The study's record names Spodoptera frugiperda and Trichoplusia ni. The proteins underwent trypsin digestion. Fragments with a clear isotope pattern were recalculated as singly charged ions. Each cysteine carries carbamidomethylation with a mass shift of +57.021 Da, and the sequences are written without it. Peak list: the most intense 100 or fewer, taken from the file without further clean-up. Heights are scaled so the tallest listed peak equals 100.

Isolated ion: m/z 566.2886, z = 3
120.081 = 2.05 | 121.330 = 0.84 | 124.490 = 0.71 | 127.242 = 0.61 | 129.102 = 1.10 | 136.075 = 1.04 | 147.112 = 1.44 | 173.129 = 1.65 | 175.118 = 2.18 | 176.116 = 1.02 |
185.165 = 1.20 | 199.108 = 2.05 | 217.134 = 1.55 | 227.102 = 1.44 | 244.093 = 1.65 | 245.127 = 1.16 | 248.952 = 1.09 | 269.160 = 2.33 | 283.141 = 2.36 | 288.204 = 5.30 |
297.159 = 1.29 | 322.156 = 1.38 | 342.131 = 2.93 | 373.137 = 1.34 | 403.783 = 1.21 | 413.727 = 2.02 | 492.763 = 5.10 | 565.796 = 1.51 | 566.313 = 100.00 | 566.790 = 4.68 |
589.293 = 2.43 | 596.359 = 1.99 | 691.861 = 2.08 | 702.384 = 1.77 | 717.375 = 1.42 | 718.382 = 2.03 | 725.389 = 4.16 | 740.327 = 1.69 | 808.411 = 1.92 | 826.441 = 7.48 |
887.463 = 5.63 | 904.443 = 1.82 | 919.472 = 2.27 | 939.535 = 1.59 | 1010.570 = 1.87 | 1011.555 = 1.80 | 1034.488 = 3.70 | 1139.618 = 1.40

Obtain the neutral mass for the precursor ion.
1695.844 Da; that is (m/z − 1.00728) times 3.

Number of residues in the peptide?
Residue count: 16.

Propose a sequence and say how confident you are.
1. GGTVDQEALTEALQHK (confidence 0.99)

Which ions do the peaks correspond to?
y1-H2O (129.102) | y1 (147.112) | b4-H2O (297.159) | int DQE (373.137) | y7 2+ (413.727) | y5 (596.359) | y12 2+ (691.861) | y6 (725.389) | b8-H2O (740.327) | y7 (826.441) | y8 (939.535) | y9 (1010.570) | y10 (1139.618)

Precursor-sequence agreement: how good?
m/z calculated: 566.2882. Resulting error: +0.7 ppm.

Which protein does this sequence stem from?
Glyoxylate reductase/hydroxypyruvate reductase (LOC113507140, A0A7E5WZZ9, Trichoplusia ni), residues 275 to 290 (shared; other genes: 1).

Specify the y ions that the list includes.
y1, y5, y6, y7, y8, y9, y10 and y12.